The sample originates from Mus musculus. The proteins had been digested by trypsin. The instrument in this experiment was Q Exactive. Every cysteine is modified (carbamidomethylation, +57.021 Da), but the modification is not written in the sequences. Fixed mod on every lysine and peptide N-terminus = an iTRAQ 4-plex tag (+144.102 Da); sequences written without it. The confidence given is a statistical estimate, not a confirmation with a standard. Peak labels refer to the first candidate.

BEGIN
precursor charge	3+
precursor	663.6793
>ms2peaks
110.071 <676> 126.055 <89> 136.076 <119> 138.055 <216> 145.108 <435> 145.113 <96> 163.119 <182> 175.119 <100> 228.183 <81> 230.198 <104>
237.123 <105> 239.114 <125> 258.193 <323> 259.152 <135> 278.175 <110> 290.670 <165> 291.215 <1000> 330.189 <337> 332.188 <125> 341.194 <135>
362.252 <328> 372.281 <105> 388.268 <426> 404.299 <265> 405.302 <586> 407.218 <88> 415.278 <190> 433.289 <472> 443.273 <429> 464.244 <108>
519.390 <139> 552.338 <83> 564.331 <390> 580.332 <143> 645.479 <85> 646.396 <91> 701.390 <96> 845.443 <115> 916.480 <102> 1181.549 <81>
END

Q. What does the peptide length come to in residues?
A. It has 16 residues.

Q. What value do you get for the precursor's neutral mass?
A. That works out to 1988.016 Da: (m/z − 1.00728) × 3.

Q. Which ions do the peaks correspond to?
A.
y(1)+ +K: 291.215
y(2)+ +A: 362.252
y(3)+ +A: 433.289
y(4)+ +M: 564.331
y(5)+ +H: 701.390
y(7)+ +GS: 845.443
y(8)+ +A: 916.480
b(1)+ +N: 259.152
b(2)+ +A: 330.189
b(3)+ +I: 443.273
b(4)+ +H: 580.332
b(4)++: 290.670
b(5)++ +T: 341.194
b(5)-H2O++: 332.188
b(7)-H2O++: 464.244
a(3)+: 415.278
a(4)+: 552.338
internal-HT: 239.114
imm(H): 110.071
imm(Y): 136.076
tag ion: 145.108

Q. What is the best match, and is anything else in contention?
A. NAIHTYTQAGSHMAAK
Chance of being right: 0.99
Lower-ranked matches: none in contention

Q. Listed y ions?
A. y1, y2, y3, y4, y5, y7 and y8.